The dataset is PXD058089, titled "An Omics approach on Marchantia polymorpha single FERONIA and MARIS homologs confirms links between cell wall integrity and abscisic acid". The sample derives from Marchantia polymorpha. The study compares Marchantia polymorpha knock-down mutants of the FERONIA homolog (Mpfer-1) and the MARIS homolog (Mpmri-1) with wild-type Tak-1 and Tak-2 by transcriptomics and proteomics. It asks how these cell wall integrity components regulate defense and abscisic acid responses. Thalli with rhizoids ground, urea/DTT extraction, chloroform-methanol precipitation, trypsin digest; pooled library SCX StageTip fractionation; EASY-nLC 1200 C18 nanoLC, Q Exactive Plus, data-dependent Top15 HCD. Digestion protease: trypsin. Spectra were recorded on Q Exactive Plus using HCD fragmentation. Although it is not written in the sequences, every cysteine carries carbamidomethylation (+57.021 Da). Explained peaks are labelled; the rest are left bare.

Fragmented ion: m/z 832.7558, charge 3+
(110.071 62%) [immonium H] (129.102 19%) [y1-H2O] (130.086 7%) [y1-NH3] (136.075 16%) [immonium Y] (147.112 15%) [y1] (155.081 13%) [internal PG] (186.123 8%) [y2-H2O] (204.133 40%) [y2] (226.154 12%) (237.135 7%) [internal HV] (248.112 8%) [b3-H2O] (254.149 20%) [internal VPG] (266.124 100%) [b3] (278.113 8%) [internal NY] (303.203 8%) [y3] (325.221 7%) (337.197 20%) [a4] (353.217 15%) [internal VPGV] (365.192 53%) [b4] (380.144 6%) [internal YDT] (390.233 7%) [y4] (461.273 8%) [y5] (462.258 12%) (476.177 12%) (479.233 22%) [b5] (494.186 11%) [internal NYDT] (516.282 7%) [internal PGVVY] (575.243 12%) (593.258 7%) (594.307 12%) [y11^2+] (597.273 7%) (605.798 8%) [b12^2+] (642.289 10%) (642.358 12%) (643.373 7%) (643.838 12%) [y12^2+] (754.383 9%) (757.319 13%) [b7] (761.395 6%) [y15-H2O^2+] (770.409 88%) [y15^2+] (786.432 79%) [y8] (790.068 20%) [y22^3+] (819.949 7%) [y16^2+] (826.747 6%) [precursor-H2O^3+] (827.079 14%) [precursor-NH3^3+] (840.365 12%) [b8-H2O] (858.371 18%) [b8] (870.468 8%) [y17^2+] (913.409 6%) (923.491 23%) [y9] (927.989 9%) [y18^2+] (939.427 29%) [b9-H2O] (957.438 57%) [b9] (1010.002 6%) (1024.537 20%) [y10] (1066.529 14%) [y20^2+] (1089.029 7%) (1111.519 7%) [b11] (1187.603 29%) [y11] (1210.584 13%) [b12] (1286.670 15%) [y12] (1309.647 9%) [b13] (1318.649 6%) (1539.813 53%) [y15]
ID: AGHVNYDTVPGVVYTHPEVASVGK, 0.99
Chemical formula: C112H170N30O35 | Monoisotopic mass: 2495.2445 Da | Share of listed intensity explained: 89% | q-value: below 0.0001 | Organism: Marchantia polymorpha | Neutral mass: 2495.246 Da